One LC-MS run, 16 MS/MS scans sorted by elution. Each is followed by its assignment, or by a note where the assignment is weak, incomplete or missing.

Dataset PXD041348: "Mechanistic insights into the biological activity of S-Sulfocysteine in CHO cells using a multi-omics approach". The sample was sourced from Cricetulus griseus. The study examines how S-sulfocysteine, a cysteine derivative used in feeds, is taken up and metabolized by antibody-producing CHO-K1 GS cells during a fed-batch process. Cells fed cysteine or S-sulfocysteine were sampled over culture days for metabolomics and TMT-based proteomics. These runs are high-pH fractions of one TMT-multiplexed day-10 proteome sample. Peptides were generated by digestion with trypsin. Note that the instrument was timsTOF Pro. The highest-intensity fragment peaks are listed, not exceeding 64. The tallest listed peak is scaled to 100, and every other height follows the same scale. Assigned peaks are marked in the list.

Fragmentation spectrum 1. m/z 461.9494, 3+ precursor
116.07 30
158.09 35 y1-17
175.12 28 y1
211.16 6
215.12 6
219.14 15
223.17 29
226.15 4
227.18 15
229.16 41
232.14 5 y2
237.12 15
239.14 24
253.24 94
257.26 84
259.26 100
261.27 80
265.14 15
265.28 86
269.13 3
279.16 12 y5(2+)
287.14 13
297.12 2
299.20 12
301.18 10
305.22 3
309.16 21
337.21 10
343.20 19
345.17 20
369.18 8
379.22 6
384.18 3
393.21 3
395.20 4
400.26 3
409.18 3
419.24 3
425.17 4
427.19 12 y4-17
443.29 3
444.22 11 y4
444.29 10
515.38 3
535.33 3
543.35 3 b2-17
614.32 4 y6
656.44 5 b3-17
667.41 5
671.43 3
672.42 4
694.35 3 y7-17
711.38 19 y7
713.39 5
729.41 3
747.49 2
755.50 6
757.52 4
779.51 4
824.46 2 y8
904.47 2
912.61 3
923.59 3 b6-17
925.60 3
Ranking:
#1 [TMTpro]-RVIPGLPDGR - very likely

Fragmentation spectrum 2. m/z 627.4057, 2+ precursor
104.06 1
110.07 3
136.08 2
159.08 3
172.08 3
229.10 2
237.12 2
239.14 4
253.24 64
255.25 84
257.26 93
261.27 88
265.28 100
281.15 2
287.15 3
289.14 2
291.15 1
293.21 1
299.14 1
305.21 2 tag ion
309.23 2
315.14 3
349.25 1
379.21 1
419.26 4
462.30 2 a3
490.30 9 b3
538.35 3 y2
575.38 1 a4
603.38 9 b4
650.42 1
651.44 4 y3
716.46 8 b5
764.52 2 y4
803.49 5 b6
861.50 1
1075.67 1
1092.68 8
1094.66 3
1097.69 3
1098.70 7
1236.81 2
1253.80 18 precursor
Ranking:
#1 [TMTpro]-AGGIISK[TMTpro] - very likely

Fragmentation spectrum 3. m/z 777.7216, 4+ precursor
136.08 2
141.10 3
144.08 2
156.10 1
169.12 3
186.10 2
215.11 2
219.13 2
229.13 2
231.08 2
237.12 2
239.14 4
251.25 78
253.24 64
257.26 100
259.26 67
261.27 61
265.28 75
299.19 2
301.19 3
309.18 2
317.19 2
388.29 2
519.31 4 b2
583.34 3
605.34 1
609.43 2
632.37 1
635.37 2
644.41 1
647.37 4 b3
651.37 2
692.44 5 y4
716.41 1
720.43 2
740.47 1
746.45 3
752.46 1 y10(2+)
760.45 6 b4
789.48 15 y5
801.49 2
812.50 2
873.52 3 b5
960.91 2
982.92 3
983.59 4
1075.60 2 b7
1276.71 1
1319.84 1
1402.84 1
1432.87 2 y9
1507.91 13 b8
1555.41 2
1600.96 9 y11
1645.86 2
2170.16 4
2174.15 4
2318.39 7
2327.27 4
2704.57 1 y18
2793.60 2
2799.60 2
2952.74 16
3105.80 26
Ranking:
#1 [TMTpro]-VDQIIMAK[TMTpro]PAGGPK[TMTpro]PPSGK[TMTpro] - very likely

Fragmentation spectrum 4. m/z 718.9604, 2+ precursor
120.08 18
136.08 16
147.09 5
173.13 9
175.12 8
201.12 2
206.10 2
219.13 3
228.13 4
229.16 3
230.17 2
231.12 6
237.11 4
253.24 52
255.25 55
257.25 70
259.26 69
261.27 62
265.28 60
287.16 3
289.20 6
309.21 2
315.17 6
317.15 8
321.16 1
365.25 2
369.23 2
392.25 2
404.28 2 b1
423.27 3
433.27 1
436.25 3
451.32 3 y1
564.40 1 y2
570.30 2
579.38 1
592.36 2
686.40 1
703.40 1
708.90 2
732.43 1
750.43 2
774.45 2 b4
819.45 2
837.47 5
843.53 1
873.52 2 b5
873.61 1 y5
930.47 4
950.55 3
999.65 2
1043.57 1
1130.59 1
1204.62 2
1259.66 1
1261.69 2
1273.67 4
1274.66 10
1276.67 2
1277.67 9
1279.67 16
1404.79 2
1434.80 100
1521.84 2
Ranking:
#1 [TMTpro]-VC[Carbamidomethyl]PLVIK[TMTpro] - very likely
Probable co-eluting peptide: [TMTpro]-SLSASSLFYR, charge 2, m/z 717.90; its peaks: y1 = 175.12, b3 = 592.36, b5 = 750.43, b6 = 837.47, y8 = 930.47, b7 = 950.55

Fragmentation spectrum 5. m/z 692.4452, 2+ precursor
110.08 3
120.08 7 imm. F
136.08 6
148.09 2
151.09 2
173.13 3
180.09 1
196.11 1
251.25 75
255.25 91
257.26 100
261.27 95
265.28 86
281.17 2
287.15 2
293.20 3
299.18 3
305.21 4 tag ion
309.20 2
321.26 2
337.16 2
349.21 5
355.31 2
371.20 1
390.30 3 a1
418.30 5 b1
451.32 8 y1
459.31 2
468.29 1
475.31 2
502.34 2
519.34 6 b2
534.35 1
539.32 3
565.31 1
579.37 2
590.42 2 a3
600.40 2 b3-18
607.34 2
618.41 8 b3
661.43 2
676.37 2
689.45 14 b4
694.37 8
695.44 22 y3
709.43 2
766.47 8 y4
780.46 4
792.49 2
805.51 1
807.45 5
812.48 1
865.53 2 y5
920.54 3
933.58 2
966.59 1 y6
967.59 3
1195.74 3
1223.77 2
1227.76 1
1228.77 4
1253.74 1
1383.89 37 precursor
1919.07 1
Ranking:
#1 [TMTpro]-LTVAPFK[TMTpro] - very likely

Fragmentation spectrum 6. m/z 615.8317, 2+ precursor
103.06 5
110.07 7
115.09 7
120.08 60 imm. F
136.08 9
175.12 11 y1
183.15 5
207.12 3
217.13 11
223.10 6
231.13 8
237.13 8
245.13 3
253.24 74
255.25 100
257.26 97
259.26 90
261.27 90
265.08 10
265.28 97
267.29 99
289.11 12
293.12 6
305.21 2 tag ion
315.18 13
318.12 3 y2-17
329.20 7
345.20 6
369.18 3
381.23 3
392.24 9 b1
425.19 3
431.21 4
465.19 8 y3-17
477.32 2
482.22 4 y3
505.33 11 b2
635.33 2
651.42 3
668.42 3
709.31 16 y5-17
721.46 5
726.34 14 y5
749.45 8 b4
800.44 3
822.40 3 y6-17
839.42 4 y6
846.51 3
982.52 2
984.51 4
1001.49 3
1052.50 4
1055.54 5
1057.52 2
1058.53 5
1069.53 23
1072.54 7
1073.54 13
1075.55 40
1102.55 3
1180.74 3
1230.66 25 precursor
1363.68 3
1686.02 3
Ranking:
#1 [TMTpro]-SLPFFC[Carbamidomethyl]R - very likely

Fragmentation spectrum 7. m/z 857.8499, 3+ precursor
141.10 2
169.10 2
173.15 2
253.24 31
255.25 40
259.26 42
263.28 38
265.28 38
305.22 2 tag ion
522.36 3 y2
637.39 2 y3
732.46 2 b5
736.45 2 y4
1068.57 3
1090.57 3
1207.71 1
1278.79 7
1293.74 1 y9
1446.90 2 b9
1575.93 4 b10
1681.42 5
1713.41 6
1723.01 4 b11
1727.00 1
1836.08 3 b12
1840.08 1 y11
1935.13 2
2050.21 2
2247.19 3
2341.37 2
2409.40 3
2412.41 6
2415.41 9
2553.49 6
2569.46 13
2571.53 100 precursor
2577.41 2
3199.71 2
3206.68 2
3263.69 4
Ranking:
#1 [TMTpro]-TGVAVNK[TMTpro]PAEFIVDAK[TMTpro] - very likely

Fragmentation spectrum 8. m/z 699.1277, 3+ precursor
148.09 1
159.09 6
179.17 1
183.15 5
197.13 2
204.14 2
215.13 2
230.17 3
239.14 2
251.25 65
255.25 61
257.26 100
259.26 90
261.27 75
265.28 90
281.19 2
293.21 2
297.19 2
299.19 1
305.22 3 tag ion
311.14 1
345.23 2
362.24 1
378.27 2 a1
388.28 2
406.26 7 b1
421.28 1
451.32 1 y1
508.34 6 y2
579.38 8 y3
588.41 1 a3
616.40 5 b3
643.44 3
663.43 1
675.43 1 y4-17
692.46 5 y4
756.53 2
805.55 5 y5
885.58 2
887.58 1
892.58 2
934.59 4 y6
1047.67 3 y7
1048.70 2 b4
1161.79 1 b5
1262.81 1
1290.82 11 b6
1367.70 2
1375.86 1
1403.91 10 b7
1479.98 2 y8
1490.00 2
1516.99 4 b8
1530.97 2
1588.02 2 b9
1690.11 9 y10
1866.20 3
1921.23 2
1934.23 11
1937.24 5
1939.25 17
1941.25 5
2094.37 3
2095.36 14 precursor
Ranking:
#1 [TMTpro]-TPIK[TMTpro]LELIAGK[TMTpro] - very likely

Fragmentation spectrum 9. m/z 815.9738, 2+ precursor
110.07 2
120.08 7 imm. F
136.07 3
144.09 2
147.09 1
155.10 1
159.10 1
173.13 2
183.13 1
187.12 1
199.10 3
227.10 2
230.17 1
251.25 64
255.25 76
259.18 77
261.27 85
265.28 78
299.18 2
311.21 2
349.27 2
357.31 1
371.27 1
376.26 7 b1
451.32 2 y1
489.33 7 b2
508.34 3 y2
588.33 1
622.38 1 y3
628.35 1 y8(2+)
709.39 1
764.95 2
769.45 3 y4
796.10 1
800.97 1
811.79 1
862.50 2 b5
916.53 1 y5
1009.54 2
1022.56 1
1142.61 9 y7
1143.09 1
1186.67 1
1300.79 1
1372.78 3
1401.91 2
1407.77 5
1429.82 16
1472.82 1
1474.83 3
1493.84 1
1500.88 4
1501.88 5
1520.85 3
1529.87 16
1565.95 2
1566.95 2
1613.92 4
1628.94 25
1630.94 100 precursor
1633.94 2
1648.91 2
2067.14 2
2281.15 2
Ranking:
#1 [TMTpro]-ALPEFFNGK[TMTpro] - very likely

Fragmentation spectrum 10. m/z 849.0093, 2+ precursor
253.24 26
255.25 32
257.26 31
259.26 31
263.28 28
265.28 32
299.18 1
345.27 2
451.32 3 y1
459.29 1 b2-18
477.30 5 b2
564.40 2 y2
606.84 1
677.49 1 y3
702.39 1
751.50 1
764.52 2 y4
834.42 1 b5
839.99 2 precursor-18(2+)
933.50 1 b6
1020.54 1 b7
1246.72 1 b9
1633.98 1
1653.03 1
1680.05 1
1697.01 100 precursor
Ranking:
#1 [TMTpro]-ATPEMVSLLK[TMTpro] - very likely

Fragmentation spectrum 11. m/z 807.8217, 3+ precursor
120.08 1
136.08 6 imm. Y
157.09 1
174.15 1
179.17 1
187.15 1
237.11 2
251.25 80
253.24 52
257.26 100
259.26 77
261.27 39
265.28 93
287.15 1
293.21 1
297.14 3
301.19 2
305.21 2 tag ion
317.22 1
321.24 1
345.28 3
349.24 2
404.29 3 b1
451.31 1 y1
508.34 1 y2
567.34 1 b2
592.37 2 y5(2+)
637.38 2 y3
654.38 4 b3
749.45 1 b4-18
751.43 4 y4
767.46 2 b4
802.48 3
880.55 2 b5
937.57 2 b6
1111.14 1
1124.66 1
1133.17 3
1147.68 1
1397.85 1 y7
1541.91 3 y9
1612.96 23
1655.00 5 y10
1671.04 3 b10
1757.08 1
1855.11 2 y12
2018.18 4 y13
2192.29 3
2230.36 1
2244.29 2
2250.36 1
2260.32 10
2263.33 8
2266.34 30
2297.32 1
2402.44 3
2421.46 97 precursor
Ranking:
#1 [TMTpro]-VYSILGSTLK[TMTpro]NEGK[TMTpro] - very likely

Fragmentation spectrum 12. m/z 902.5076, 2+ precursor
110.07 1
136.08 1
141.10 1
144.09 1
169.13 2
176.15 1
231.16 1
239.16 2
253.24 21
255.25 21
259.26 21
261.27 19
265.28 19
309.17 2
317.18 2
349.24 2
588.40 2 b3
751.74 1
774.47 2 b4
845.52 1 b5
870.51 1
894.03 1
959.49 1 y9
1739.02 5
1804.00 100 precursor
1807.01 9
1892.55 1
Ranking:
#1 [TMTpro]-VLAWAPVEPGFSAR - toss-up

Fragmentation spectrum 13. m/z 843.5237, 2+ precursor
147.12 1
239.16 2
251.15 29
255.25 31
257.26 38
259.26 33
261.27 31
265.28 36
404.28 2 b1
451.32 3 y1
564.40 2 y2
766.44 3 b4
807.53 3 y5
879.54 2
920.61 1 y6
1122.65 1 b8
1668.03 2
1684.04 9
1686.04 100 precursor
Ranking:
#1 [TMTpro]-VFSQLGSVLK[TMTpro] - very likely

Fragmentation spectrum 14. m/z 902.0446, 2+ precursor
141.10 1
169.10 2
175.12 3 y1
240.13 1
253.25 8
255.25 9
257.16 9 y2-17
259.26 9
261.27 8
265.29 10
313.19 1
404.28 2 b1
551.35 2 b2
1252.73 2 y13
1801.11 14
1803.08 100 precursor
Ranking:
#1 [TMTpro]-VFPAALQLVASGAVR - toss-up

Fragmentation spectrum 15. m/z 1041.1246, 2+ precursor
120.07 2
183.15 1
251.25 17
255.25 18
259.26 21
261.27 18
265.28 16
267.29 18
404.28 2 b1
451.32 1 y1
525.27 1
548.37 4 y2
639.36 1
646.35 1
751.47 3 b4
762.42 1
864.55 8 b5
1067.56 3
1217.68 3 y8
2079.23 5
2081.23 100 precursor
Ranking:
#1 [TMTpro]-VSFLIPEC[Carbamidomethyl]GLLPK[TMTpro] - very likely

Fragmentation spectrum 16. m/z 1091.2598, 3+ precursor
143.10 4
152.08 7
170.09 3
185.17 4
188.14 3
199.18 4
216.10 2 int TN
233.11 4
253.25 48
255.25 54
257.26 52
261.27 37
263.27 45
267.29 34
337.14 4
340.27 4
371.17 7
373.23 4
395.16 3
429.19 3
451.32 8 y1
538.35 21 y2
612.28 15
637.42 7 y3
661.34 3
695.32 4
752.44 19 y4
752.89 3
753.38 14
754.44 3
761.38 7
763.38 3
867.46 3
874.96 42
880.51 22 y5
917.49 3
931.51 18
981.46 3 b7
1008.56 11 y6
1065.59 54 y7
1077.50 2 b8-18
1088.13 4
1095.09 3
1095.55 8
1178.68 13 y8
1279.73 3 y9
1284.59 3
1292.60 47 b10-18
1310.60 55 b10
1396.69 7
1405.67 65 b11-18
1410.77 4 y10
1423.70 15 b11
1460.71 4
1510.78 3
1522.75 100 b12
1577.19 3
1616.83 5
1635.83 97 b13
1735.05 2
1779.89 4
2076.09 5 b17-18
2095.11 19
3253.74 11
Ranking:
#1 [TMTpro]-GGC[Carbamidomethyl]VDSTNQSLVLLLMTLGQQDVSK[TMTpro] - near certain